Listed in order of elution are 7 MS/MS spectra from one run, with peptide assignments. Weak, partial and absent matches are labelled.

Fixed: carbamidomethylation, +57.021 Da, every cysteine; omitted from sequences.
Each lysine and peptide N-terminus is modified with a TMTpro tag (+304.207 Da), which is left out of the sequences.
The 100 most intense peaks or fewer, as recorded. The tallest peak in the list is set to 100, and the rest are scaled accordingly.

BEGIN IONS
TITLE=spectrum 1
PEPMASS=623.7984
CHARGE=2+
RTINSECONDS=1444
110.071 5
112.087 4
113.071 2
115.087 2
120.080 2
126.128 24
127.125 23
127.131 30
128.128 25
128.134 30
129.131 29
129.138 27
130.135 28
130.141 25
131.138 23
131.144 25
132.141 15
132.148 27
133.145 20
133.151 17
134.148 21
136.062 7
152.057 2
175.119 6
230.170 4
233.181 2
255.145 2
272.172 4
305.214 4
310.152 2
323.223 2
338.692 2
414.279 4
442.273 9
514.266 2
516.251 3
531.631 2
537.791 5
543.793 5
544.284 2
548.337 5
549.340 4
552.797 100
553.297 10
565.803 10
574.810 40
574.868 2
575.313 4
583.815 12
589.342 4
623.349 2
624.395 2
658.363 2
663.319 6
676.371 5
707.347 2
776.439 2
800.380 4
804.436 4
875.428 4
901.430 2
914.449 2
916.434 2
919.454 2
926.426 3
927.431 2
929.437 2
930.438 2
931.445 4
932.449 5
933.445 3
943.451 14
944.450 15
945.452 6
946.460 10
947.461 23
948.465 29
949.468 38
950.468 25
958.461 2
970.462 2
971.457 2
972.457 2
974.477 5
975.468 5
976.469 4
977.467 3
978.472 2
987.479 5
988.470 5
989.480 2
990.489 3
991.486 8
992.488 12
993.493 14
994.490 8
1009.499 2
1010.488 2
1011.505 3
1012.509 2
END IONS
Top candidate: HFSQTS[Phospho]R (low); else HFSQT[Phospho]SR (very low)
Too few site-determining ions to place the modification firmly.
Annotation (best match): 574.810 [precursor-H3PO4++]; 127.131 [tag reporter]; 128.134 [tag reporter]; 129.131 [tag reporter]; 130.135 [tag reporter]; 129.138 [tag reporter]; 132.148 [tag reporter]; 128.128 [tag reporter]; 131.144 [tag reporter]; 130.141 [tag reporter]; 126.128 [tag reporter]; 127.125 [tag reporter]; 131.138 [tag reporter]; 134.148 [tag reporter]; 133.145 [tag reporter]; 133.151 [tag reporter]; 132.141 [tag reporter]; 442.273 [b(1)+]; 175.119 [y(1)+]; 676.371 [b(3)+]; 110.071 [imm. H]; 575.313 [precursor-H3PO4++ isotope]; 112.087 [imm. R-NH3]; 414.279 [a(1)+]; 589.342 [b(2)+]; 804.436 [b(4)+]; 305.214 [intact tag]; 707.347 [y(6)-H3PO4+]; 658.363 [b(3)-H2O+]; 120.080 [imm. F]; 776.439 [a(4)+]

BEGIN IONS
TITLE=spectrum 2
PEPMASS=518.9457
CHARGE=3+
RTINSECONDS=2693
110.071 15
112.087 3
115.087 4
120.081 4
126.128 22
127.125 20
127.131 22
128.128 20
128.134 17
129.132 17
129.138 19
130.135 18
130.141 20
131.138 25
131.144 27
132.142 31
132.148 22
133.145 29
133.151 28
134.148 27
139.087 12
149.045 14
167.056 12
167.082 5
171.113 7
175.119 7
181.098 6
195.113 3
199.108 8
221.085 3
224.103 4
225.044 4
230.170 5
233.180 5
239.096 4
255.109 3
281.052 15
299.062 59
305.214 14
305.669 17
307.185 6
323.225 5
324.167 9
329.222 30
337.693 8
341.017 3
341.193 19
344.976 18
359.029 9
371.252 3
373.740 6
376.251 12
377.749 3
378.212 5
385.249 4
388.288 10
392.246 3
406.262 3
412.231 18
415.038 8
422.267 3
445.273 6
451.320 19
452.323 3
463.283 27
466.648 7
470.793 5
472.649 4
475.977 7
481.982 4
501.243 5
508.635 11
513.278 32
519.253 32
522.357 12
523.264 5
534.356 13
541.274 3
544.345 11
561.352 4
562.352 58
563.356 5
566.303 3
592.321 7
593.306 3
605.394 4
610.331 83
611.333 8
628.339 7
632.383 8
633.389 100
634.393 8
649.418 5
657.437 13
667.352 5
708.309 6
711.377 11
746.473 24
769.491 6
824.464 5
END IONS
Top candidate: ASVALTPTAPS[Phospho]R (very high)
Annotation: 633.389 [b(4)+]; 610.331 [y(6)-H3PO4+]; 562.352 [b(3)+]; 132.142 [tag reporter]; 133.145 [tag reporter]; 133.151 [tag reporter]; 463.283 [b(2)+]; 134.148 [tag reporter]; 131.144 [tag reporter]; 131.138 [tag reporter]; 746.473 [b(5)+]; 127.131 [tag reporter]; 126.128 [tag reporter]; 132.148 [tag reporter]; 130.141 [tag reporter]; 127.125 [tag reporter]; 128.128 [tag reporter]; 129.138 [tag reporter]; 341.193 [y(3)-H3PO4+]; 130.135 [tag reporter]; 412.231 [y(4)-H3PO4+]; 128.134 [tag reporter]; 305.669 [y(6)-H3PO4++]; 129.132 [tag reporter]; 305.214 [intact tag]; 534.356 [a(3)+]; 376.251 [b(1)+]; 711.377 [y(7)-H3PO4+]; 544.345 [b(3)-H2O+]; 611.333 [y(6)-H3PO4+ isotope]; 199.108 [TP internal]; 634.393 [b(4)+ isotope]; 171.113 [VA internal]; 175.119 [y(1)+]; 708.309 [y(6)+]; 445.273 [b(2)-H2O+]; 181.098 [TP-H2O internal]; 824.464 [y(8)-H3PO4+]; 563.356 [b(3)+ isotope]; 605.394 [a(4)+]; 112.087 [imm. R-NH3]

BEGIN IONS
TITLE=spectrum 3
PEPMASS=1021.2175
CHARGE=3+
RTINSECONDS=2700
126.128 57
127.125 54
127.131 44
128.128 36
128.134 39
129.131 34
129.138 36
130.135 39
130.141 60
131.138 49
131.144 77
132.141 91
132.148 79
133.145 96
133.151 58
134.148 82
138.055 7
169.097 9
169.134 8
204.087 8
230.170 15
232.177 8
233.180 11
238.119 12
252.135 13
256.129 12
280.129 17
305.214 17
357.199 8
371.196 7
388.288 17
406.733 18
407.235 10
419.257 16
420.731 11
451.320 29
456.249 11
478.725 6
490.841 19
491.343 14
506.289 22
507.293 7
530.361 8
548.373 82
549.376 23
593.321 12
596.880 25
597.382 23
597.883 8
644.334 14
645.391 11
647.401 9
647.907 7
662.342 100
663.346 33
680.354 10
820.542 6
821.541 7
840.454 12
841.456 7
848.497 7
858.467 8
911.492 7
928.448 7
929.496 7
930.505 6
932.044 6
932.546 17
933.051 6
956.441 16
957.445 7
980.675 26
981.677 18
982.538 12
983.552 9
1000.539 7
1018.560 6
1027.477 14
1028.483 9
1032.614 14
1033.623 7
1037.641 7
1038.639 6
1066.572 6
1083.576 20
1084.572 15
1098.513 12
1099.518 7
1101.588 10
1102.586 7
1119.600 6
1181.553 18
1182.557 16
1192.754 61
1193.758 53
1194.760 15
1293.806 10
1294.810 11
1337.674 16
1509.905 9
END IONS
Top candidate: NSSS[Phospho]PVAATPASVNTTPDKPK (very high)
Annotation: 662.342 [b(4)-H3PO4+]; 133.145 [tag reporter]; 132.141 [tag reporter]; 134.148 [tag reporter]; 548.373 [y(2)+]; 132.148 [tag reporter]; 131.144 [tag reporter]; 1192.754 [y(5)+]; 130.141 [tag reporter]; 133.151 [tag reporter]; 126.128 [tag reporter]; 127.125 [tag reporter]; 1193.758 [y(5)+ isotope]; 131.138 [tag reporter]; 127.131 [tag reporter]; 128.134 [tag reporter]; 130.135 [tag reporter]; 129.138 [tag reporter]; 128.128 [tag reporter]; 129.131 [tag reporter]; 663.346 [b(4)-H3PO4+ isotope]; 451.320 [y(1)+]; 980.675 [y(3)+]; 596.880 [y(5)++]; 597.382 [y(5)++ isotope]; 549.376 [y(2)+ isotope]; 506.289 [b(2)+]; 490.841 [y(3)++]; 981.677 [y(3)+ isotope]; 1181.553 [b(9)-H2O+]; 305.214 [intact tag]; 419.257 [b(1)+]; 956.441 [b(6)+]; 1182.557 [b(9)-H2O+ isotope]; 1194.760 [y(5)+ 2nd isotope]; 491.343 [y(3)++ isotope]; 1027.477 [b(7)+]; 238.119 [PAS-H2O internal]; 256.129 [PAS internal]; 593.321 [b(3)+]; 1098.513 [b(8)+]; 645.391 [PDK internal]; 1294.810 [y(6)+ isotope]; 1101.588 [b(9)-H3PO4+]; 1293.806 [y(6)+]; 169.097 [PA internal]; 1028.483 [b(7)+ isotope]; 647.401 [y(6)++]; 530.361 [y(2)-H2O+]; 597.883 [y(5)++ 2nd isotope]; 858.467 [b(6)-H3PO4+]; 929.496 [b(7)-H3PO4+]; 647.907 [y(6)++ isotope]; 957.445 [b(6)+ isotope]; 928.448 [a(6)+]; 507.293 [b(2)+ isotope]; 1000.539 [b(8)-H3PO4+]; 1102.586 [b(9)-H3PO4+ isotope]; 1099.518 [b(8)+ isotope]; 930.505 [b(7)-H3PO4+ isotope]; 932.044 [y(12)++]

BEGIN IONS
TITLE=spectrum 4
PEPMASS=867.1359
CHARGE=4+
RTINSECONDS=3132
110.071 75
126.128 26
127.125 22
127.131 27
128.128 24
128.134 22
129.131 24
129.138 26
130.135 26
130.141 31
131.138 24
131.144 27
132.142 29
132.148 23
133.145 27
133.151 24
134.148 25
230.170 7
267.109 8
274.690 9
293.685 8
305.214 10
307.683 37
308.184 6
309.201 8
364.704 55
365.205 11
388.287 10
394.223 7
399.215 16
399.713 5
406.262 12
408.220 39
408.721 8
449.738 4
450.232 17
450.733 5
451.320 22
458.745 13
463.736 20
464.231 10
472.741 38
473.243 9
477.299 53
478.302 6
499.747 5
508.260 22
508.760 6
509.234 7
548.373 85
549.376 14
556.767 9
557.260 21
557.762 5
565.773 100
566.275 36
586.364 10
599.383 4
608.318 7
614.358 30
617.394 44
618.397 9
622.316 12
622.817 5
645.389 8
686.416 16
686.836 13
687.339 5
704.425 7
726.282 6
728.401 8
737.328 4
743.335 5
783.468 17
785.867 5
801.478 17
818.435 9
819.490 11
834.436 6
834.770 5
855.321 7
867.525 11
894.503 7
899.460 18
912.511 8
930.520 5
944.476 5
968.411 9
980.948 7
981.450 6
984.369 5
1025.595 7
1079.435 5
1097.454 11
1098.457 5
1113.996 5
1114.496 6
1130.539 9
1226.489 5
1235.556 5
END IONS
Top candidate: TAHNSEADLEES[Phospho]FNEHELEPSS[Phospho]PK (high)
Annotation: 565.773 [b(8)++]; 548.373 [y(2)+]; 110.071 [imm. H]; 364.704 [b(4)++]; 477.299 [b(2)+]; 617.394 [y(3)-H3PO4+]; 408.220 [b(5)++]; 472.741 [b(6)++]; 307.683 [b(3)++]; 566.275 [b(8)++ isotope]; 130.141 [tag reporter]; 614.358 [b(3)+]; 132.142 [tag reporter]; 127.131 [tag reporter]; 133.145 [tag reporter]; 131.144 [tag reporter]; 126.128 [tag reporter]; 130.135 [tag reporter]; 129.138 [tag reporter]; 134.148 [tag reporter]; 129.131 [tag reporter]; 133.151 [tag reporter]; 131.138 [tag reporter]; 128.128 [tag reporter]; 132.148 [tag reporter]; 128.134 [tag reporter]; 451.320 [y(1)+]; 127.125 [tag reporter]; 508.260 [b(7)++]; 557.260 [b(8)-NH3++]; 463.736 [b(6)-H2O++]; 899.460 [y(5)+]; 450.232 [y(5)++]; 801.478 [y(5)-H3PO4+]; 399.215 [b(5)-H2O++]; 549.376 [y(2)+ isotope]; 686.836 [b(10)++]; 622.316 [b(9)++]; 406.262 [b(1)+]; 365.205 [b(4)++ isotope]; 464.231 [b(6)-NH3++]; 586.364 [a(3)+]; 305.214 [intact tag]; 473.243 [b(6)++ isotope]; 556.767 [b(8)-H2O++]; 274.690 [y(2)++]; 1130.539 [b(8)+]; 618.397 [y(3)-H3PO4+ isotope]; 728.401 [b(4)+]; 267.109 [EH internal]; 408.721 [b(5)++ isotope]; 309.201 [y(3)-H3PO4++]; 509.234 [EHEL internal]; 980.948 [b(15)-H3PO4++]; 704.425 [y(4)-H3PO4+]; 508.760 [b(7)++ isotope]; 478.302 [b(2)+ isotope]; 981.450 [b(15)-H3PO4++ isotope]; 1114.496 [b(17)-H3PO4++ isotope]; 308.184 [b(3)++ isotope]; 499.747 [b(7)-NH3++]; 622.817 [b(9)++ isotope]; 557.762 [b(8)-NH3++ isotope]; 785.867 [b(12)-H3PO4++]; 944.476 [b(6)+]; 1113.996 [b(17)-H3PO4++]; 687.339 [b(10)++ isotope]; 930.520 [y(6)-H3PO4+]; 450.733 [y(5)++ isotope]; 399.713 [b(5)-H2O++ isotope]

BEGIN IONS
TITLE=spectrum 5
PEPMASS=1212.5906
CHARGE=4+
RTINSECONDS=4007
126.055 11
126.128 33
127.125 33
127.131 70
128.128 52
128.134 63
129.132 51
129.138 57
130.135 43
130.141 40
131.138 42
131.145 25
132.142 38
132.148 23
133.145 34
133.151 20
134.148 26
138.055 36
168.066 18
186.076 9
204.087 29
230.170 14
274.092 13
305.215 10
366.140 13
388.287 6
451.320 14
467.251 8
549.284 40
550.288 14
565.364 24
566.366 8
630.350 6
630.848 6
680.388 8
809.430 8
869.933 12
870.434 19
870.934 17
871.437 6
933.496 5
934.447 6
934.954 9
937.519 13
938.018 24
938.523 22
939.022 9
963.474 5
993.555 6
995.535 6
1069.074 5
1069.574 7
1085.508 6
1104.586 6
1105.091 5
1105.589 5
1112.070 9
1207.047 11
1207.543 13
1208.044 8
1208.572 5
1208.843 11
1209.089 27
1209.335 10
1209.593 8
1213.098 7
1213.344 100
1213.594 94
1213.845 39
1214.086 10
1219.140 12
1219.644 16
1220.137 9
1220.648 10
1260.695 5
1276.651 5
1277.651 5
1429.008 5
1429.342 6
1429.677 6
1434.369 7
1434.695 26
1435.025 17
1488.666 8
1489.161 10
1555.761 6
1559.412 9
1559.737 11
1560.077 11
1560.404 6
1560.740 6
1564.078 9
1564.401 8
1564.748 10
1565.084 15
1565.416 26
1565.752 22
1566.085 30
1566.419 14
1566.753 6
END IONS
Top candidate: EDIRDNIVSYNDEGGGEEDTQAFDIGTLRNPEAIEDNK (very high)
Annotation: 127.131 [tag reporter]; 128.134 [tag reporter]; 129.138 [tag reporter]; 128.128 [tag reporter]; 129.132 [tag reporter]; 130.135 [tag reporter]; 131.138 [tag reporter]; 130.141 [tag reporter]; 549.284 [b(2)+]; 132.142 [tag reporter]; 133.145 [tag reporter]; 127.125 [tag reporter]; 126.128 [tag reporter]; 134.148 [tag reporter]; 131.145 [tag reporter]; 938.018 [y(14)++ isotope]; 565.364 [y(2)+]; 132.148 [tag reporter]; 938.523 [y(14)++ 2nd isotope]; 133.151 [tag reporter]; 870.434 [b(12)++ isotope]; 870.934 [b(12)++ 2nd isotope]; 451.320 [y(1)+]; 550.288 [b(2)+ isotope]; 937.519 [y(14)++]; 869.933 [b(12)++]; 305.215 [intact tag]; 934.954 [b(13)++ isotope]; 939.022 [y(14)++ 3rd isotope]; 566.366 [y(2)+ isotope]; 680.388 [y(3)+]; 467.251 [b(5)++]; 809.430 [y(4)+]; 934.447 [b(13)++]; 630.848 [b(8)++ isotope]; 871.437 [b(12)++ 3rd isotope]; 1104.586 [y(7)-H2O+]; 993.555 [y(6)+]; 630.350 [b(8)++]; 1105.589 [y(7)-H2O+ isotope]; 933.496 [b(5)+]

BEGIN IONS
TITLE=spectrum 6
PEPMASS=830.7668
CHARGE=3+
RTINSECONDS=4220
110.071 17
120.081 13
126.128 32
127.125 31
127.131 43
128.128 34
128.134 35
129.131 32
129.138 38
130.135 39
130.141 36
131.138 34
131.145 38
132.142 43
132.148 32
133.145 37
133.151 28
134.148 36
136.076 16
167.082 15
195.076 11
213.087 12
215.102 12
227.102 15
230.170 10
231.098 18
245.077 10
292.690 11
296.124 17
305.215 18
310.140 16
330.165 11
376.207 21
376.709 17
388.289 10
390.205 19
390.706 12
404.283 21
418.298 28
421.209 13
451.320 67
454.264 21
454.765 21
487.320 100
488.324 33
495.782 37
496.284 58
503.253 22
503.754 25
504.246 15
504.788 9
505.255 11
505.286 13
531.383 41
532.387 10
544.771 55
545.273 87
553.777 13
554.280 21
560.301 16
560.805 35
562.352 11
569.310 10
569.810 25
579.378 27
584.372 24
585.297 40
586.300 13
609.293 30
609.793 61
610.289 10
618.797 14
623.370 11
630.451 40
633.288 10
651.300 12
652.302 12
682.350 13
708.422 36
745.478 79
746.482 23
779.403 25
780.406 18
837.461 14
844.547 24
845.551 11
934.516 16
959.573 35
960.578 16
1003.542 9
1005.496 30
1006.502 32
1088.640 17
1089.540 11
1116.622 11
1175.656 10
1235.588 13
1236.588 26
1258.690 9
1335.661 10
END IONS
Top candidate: LLVDVDESTLS[Phospho]PEEQK (very high)
Annotation: 745.478 [b(4)+]; 451.320 [y(1)+]; 132.142 [tag reporter]; 127.131 [tag reporter]; 531.383 [b(2)+]; 630.451 [b(3)+]; 130.135 [tag reporter]; 131.145 [tag reporter]; 129.138 [tag reporter]; 133.145 [tag reporter]; 708.422 [y(3)+]; 130.141 [tag reporter]; 134.148 [tag reporter]; 959.573 [b(6)+]; 128.134 [tag reporter]; 131.138 [tag reporter]; 128.128 [tag reporter]; 132.148 [tag reporter]; 126.128 [tag reporter]; 129.131 [tag reporter]; 127.125 [tag reporter]; 418.298 [b(1)+]; 133.151 [tag reporter]; 579.378 [y(2)+]; 844.547 [b(5)+]; 746.482 [b(4)+ isotope]; 305.215 [intact tag]; 960.578 [b(6)+ isotope]; 934.516 [y(5)+]; 837.461 [y(4)+]; 845.551 [b(5)+ isotope]; 562.352 [y(2)-NH3+]; 1116.622 [y(7)-H3PO4+]; 532.387 [b(2)+ isotope]; 1175.656 [b(8)+]; 1003.542 [y(6)-H3PO4+]; 1258.690 [b(9)-H2O+]

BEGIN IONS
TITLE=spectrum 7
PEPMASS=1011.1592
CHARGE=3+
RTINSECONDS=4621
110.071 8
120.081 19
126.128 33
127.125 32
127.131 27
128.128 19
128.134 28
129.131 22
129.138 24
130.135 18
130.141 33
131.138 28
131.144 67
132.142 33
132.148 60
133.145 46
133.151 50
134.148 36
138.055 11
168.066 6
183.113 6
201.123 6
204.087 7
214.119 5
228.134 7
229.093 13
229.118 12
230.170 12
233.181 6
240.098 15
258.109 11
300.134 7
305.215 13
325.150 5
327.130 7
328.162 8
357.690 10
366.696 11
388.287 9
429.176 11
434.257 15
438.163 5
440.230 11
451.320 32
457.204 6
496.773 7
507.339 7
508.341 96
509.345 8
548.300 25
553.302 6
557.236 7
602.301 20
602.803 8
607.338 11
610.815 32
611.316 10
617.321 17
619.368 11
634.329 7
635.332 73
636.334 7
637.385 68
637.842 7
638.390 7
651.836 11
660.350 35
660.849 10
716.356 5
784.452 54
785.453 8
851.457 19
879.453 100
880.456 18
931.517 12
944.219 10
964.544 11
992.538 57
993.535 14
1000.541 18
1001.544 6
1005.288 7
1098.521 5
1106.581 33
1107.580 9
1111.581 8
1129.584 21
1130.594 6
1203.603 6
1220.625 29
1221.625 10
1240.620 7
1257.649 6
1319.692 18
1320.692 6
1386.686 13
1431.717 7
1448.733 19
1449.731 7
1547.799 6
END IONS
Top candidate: ENSPFLNNVEVEQES[Phospho]FFEGK (very high)
Annotation: 879.453 [b(5)+]; 508.341 [y(2)+]; 635.332 [b(3)+]; 637.385 [y(3)+]; 131.144 [tag reporter]; 132.148 [tag reporter]; 992.538 [b(6)+]; 784.452 [y(4)+]; 133.151 [tag reporter]; 133.145 [tag reporter]; 134.148 [tag reporter]; 1106.581 [b(7)+]; 126.128 [tag reporter]; 130.141 [tag reporter]; 132.142 [tag reporter]; 451.320 [y(1)+]; 127.125 [tag reporter]; 1220.625 [b(8)+]; 131.138 [tag reporter]; 128.134 [tag reporter]; 127.131 [tag reporter]; 548.300 [b(2)+]; 129.138 [tag reporter]; 129.131 [tag reporter]; 1129.584 [y(7)-H3PO4+]; 851.457 [a(5)+]; 128.128 [tag reporter]; 1448.733 [b(10)+]; 120.081 [imm. F]; 1000.541 [y(6)-H3PO4+]; 130.135 [tag reporter]; 880.456 [b(5)+ isotope]; 1319.692 [b(9)+]; 617.321 [b(3)-H2O+]; 434.257 [b(1)+]; 240.098 [EQ-H2O internal]; 993.535 [b(6)+ isotope]; 305.215 [intact tag]; 229.093 [NN internal]; 1386.686 [y(9)-H3PO4+]; 931.517 [y(5)+]; 229.118 [VE internal]; 607.338 [a(3)+]; 258.109 [EQ internal]; 619.368 [y(3)-H2O+]; 964.544 [a(6)+]; 1221.625 [b(8)+ isotope]; 1107.580 [b(7)+ isotope]; 785.453 [y(4)+ isotope]; 328.162 [NNV internal]; 509.345 [y(2)+ isotope]; 638.390 [y(3)+ isotope]; 1431.717 [b(10)-NH3+]; 1449.731 [b(10)+ isotope]; 636.334 [b(3)+ isotope]; 228.134 [LN internal]; 1203.603 [b(8)-NH3+]; 1001.544 [y(6)-H3PO4+ isotope]; 1257.649 [y(8)-H3PO4+]; 1320.692 [b(9)+ isotope]; 1547.799 [b(11)+]; 457.204 [NNVE internal]; 201.123 [VE-CO internal]; 1130.594 [y(7)-H3PO4+ isotope]; 214.119 [NV internal]; 1098.521 [y(6)+]

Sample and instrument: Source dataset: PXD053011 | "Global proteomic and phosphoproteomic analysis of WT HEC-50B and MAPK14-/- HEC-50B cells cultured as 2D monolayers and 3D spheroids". The sample derives from Homo sapiens. Conditions of this sample: strain: HEC-50B; material: cells; time: 12 days culture; extract: phosphopeptides (Fe-NTA enrichment); mixed conditions: wild type and MAPK14 knockout, 2D monolayer and 3D spheroid; fraction: 2. Peptides were generated by digestion with trypsin. MS instrument: Orbitrap Exploris 480 | fragmentation: HCD.